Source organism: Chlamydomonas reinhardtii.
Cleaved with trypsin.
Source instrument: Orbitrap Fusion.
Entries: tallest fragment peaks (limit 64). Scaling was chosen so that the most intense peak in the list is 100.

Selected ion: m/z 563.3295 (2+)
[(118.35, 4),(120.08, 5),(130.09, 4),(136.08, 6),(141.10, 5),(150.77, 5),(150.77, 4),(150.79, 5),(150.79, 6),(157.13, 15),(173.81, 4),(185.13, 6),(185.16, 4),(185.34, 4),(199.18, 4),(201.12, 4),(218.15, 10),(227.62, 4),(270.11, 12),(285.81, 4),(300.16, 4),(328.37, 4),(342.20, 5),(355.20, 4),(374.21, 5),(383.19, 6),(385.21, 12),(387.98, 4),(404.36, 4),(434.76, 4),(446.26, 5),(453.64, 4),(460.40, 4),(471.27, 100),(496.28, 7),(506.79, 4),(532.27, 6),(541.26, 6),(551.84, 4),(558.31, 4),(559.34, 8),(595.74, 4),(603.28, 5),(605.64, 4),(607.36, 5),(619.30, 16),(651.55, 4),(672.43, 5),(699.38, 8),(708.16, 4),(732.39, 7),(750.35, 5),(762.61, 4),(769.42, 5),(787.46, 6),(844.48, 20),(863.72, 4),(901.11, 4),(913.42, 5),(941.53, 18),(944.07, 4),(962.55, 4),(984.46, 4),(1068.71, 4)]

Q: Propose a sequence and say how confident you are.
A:
#1 LAPGDIIVEAK (99%)

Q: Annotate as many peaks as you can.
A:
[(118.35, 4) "unknown",(120.08, 5) "unknown",(130.09, 4) "y1-NH3",(136.08, 6) "unknown",(141.10, 5) "unknown",(150.77, 5) "unknown",(150.77, 4) "unknown",(150.79, 5) "unknown",(150.79, 6) "unknown",(157.13, 15) "a2",(173.81, 4) "unknown",(185.13, 6) "b2",(185.16, 4) "unknown",(185.34, 4) "unknown",(199.18, 4) "unknown",(201.12, 4) "y2-NH3",(218.15, 10) "y2",(227.62, 4) "unknown",(270.11, 12) "internal-PGD",(285.81, 4) "unknown",(300.16, 4) "internal-VEA",(328.37, 4) "unknown",(342.20, 5) "internal-DII",(355.20, 4) "unknown",(374.21, 5) "unknown",(383.19, 6) "internal-PGDI",(385.21, 12) "unknown",(387.98, 4) "unknown",(404.36, 4) "unknown",(434.76, 4) "unknown",(446.26, 5) "y4",(453.64, 4) "unknown",(460.40, 4) "unknown",(471.27, 100) "y9 2+",(496.28, 7) "internal-PGDII",(506.79, 4) "y10 2+",(532.27, 6) "unknown",(541.26, 6) "unknown",(551.84, 4) "unknown",(558.31, 4) "unknown",(559.34, 8) "y5",(595.74, 4) "unknown",(603.28, 5) "unknown",(605.64, 4) "unknown",(607.36, 5) "unknown",(619.30, 16) "unknown",(651.55, 4) "unknown",(672.43, 5) "y6",(699.38, 8) "unknown",(708.16, 4) "unknown",(732.39, 7) "unknown",(750.35, 5) "unknown",(762.61, 4) "unknown",(769.42, 5) "unknown",(787.46, 6) "y7",(844.48, 20) "y8",(863.72, 4) "unknown",(901.11, 4) "unknown",(913.42, 5) "unknown",(941.53, 18) "y9",(944.07, 4) "unknown",(962.55, 4) "unknown",(984.46, 4) "unknown",(1068.71, 4) "unknown"]
Likely co-fragmented peptide: HAVVTVPAYFNDAQR, 3+, precursor 563.29. Ions: y3 374.21, y5 603.28, b6 607.36, y6 750.35, y7 913.42, y8 984.46